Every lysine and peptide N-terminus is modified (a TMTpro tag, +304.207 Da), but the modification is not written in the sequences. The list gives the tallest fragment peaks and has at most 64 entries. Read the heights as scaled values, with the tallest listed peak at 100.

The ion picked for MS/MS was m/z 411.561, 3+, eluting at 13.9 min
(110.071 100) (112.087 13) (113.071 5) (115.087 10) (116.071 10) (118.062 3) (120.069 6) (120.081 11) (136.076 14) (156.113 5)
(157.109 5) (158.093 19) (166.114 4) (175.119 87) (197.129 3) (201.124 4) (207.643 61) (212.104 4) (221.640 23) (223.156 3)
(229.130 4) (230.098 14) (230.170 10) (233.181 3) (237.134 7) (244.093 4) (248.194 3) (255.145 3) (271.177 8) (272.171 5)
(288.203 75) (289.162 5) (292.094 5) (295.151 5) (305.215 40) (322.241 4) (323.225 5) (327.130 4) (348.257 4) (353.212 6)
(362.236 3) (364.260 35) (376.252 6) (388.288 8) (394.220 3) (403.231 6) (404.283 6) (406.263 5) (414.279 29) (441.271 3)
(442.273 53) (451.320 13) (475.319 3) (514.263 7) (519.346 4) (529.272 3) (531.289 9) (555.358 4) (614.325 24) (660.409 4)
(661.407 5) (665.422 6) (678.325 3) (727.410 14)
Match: HLM[Oxidation]QDLR (prob. 99%)
Theoretical neutral mass: 1231.6668 Da
Share of listed intensity explained: 61%
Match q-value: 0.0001
Residues the ladder does not order: none
Assigned peaks: 110.07 (imm H); 112.09 (imm R-NH3); 157.11 (y1-H2O); 158.09 (y1-NH3); 175.12 (y1); 221.64 (b1^2); 244.09 (int QD); 271.18 (y2-NH3); 288.20 (y2); 305.22 (tag ion); 403.23 (y3); 414.28 (a1); 442.27 (b1); 514.26 (y4-NH3); 531.29 (y4); 555.36 (b2); 614.33 (y5-CH4SO); 678.33 (y5); 727.41 (y6-CH4SO)

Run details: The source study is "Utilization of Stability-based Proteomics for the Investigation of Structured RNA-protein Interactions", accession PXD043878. Sampled organism(s): Homo sapiens. Experimental condition: strain: LNCaP; material: nuclear lysate. Proteins were proteolysed with trypsin. The instrument in this experiment was Orbitrap Exploris 480; ions were fragmented by HCD.